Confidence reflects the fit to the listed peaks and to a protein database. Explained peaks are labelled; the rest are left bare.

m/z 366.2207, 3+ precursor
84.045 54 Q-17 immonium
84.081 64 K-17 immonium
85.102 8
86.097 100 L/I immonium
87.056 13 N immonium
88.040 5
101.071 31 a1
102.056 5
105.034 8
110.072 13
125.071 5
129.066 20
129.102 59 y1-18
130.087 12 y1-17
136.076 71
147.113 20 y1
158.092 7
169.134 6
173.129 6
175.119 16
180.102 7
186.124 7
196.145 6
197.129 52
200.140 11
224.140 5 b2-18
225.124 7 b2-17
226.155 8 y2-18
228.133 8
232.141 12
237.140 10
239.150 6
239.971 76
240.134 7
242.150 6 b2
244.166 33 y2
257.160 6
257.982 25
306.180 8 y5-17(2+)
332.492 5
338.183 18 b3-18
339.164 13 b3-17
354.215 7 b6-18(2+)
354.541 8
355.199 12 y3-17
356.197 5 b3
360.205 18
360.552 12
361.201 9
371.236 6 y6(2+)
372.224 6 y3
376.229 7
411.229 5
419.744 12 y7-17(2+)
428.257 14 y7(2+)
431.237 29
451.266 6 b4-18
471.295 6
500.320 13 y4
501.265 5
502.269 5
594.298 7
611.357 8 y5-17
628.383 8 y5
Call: QINLQKQPK
Conf.: 99%
Modified residues: none
Chemical formula: C48H85N15O14
Calculated mass: 1095.6400 Da
Error: +0.2 ppm
Share of listed intensity explained: 51%
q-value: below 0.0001
Precursor neutral mass: 1095.640 Da
Order not shown by the fragments: Q1-I2

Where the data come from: Species listed for the study: Homo sapiens and Mus musculus. Proteins were proteolysed with trypsin. Note that the instrument was Q Exactive.